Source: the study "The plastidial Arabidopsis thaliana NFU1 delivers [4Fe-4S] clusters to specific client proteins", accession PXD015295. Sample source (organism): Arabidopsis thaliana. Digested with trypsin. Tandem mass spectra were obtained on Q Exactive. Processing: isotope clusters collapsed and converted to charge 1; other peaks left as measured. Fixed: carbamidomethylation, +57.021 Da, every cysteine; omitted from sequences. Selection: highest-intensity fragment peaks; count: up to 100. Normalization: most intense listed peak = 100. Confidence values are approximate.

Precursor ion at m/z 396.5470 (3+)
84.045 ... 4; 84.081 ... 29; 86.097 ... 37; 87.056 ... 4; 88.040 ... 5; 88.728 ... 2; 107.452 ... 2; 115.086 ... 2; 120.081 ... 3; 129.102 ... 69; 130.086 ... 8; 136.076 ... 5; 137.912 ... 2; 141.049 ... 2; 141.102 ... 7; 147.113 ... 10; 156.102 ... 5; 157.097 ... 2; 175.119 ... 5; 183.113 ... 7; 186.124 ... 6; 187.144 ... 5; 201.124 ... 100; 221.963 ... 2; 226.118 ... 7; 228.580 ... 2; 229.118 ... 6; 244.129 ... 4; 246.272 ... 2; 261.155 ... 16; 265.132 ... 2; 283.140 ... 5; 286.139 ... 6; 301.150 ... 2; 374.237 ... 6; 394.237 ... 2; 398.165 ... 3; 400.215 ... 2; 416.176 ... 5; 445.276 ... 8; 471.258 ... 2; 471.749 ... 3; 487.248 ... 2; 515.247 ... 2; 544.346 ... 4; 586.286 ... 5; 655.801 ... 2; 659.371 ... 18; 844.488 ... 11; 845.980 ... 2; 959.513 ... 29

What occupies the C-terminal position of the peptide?
Lysine, written K.

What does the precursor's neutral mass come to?
Neutral mass = 3 × (m/z − 1.00728) = 1186.619 Da.

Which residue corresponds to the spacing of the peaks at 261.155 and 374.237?
gap=113.082; residue=leucine or isoleucine (L/I); residue mass=113.084

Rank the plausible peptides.
DIDGKDVALNK (99%)

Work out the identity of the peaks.
84.081 is immonium K-NH3; 86.097 is immonium L/I; 87.056 is immonium N; 88.040 is a(1); 129.102 is y(1)-H2O; 130.086 is y(1)-NH3; 147.113 is y(1); 186.124 is internal GK; 201.124 is a(2); 229.118 is b(2); 244.129 is y(2)-NH3; 261.155 is y(2); 265.132 is b(5)^2; 286.139 is internal IDG; 301.150 is internal DGK; 374.237 is y(3); 394.237 is y(7)^2; 416.176 is internal DGKD; 445.276 is y(4); 471.258 is y(9)-H2O^2; 471.749 is y(9)-NH3^2; 544.346 is y(5); 659.371 is y(6); 844.488 is y(8); 959.513 is y(9)

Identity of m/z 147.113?
The signal at m/z 147.113 corresponds to y(1), namely the last residue (K), charge 1+.

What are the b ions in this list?
b2 and b5.

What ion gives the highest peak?
The m/z 201.124 peak is a(2), meaning the first 2 residues (DI), charge 1+, minus CO.